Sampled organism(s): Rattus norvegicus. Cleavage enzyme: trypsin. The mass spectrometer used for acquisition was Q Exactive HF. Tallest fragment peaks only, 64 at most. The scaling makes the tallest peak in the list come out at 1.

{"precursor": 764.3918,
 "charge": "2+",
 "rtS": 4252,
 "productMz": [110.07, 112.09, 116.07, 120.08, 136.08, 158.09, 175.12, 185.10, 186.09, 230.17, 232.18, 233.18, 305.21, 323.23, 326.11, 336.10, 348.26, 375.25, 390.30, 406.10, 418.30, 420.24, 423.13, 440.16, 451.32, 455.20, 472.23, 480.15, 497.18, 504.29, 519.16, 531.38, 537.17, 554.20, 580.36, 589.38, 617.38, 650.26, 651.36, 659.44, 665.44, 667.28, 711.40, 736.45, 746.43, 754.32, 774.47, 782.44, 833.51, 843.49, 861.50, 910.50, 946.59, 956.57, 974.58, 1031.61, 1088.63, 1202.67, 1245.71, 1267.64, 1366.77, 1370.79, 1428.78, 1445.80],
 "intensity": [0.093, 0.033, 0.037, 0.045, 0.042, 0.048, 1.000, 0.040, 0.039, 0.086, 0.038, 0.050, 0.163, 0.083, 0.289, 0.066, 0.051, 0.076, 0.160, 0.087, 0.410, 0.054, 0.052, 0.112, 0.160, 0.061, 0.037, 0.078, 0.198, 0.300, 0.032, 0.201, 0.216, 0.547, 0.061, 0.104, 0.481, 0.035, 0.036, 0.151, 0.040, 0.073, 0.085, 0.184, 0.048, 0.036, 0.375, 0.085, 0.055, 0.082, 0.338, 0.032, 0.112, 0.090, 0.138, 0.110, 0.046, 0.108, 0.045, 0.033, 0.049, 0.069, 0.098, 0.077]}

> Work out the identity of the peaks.
y(1) (175.12); y(2) (326.11); y(3) (440.16); y(4) (497.18); y(5) (554.20); y(6) (667.28); y(7) (754.32); b(1) (418.30); b(2) (531.38); b(3) (659.44); b(4) (774.47); b(5) (861.50); b(6) (974.58); b(7) (1031.61); b(8) (1088.63); b(9) (1202.67); y(1)-NH3 (158.09); y(3)-NH3 (423.13); y(4)-NH3 (480.15); y(5)-NH3 (537.17); y(6)-NH3 (650.26); b(5)-H2O (843.49); b(6)-H2O (956.57); a(1) (390.30); a(5) (833.51); a(6) (946.59); Imm-R-NH3 (112.09); tag ion (305.21)

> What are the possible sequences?
[+304.2071]-ILQDSLGGNC[+47.9847]R
How sure: high
Could also be: none close